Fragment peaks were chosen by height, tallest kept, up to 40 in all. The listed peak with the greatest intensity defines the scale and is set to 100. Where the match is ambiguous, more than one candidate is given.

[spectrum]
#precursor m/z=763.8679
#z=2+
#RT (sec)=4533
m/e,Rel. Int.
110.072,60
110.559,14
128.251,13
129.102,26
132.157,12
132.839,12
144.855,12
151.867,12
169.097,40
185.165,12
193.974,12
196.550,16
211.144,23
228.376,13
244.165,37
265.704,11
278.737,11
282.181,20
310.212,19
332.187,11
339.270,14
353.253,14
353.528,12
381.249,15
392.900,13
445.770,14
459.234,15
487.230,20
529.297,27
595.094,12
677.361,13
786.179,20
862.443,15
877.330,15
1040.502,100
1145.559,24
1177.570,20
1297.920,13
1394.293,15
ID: VSYHPEDFTYLR
Conf.: possible
Observed mass: 1525.721 Da
Peaks accounted for:
  110.072 imm. H
  169.097 b2-H2O
  459.234 a4
  487.230 b4
  1040.502 y8
  1177.570 y9
Another precursor seems to contribute: APLVMGNTNVGPDIK, charge 2, m/z 763.41; its peaks: b3 282.181, b4 381.249, y5 529.297, y11 1145.559

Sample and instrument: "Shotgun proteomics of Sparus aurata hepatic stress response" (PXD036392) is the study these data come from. Source organism: Sparus aurata. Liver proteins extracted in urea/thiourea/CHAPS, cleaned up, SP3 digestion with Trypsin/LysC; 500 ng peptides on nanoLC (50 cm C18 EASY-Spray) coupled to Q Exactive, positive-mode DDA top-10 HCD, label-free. Experimental condition: material: liver; trial: overcrowding; time: 54 days. Cleavage enzyme: trypsin. The instrument was Q Exactive.